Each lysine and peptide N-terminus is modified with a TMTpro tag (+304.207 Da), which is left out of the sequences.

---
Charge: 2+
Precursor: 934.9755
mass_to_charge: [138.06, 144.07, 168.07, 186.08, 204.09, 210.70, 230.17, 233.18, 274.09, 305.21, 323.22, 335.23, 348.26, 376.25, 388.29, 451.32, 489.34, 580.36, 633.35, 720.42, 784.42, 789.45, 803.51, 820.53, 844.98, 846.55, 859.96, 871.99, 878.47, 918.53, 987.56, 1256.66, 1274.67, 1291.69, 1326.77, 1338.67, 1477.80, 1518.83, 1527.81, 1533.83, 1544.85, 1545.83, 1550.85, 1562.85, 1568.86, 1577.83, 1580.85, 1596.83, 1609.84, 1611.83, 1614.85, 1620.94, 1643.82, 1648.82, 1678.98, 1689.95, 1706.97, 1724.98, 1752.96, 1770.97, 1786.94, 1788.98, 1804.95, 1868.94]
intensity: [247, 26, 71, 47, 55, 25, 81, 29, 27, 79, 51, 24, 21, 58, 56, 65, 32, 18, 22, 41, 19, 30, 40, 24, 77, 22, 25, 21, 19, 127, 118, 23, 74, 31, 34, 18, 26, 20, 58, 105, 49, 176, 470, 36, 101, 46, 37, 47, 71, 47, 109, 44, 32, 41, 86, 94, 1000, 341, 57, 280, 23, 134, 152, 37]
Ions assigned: 451.32 -> y(1) +K, 580.36 -> y(2) +E, 784.42 -> y(4) +GM(ox), 376.25 -> b(1) +A, 489.34 -> b(2) +L, 803.51 -> b(5) +TGR, 918.53 -> b(6) +D, 720.42 -> y(4)-CH4SO, 987.56 -> b(7)-H3PO4, 348.26 -> a(1), 1868.94 -> precursor, 305.21 -> cleaved tag
Sequence: ALTGRDS(ph)GM(ox)EK (probable, 90%)
Molecular formula: C62[13C]14H132N17[15N]4O28PS | Monoisotopic mass: 1867.9360 Da | Precursor error: +0.2 ppm | Explained intensity: 12% | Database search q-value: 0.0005 | Protein's organism: Homo sapiens | Observed mass: 1867.936 Da | Order taken from the database: T3-R5, G8-M9

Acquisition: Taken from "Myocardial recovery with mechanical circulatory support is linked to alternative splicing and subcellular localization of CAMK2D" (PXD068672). The sample originates from Homo sapiens. SP3 digestion with Lys-C/trypsin, serial TiO2 then Fe-NTA phosphopeptide enrichment, TMTpro labelling, high-pH reversed-phase fractionation into 12 fractions, nanoLC C18 on Q Exactive HF-X, MS2 by HCD. The sample: material: left ventricular myocardium. Proteins were digested with trypsin. Instrument for these spectra: Q Exactive HF-X. Fragments with a clear isotope pattern were recalculated as singly charged ions.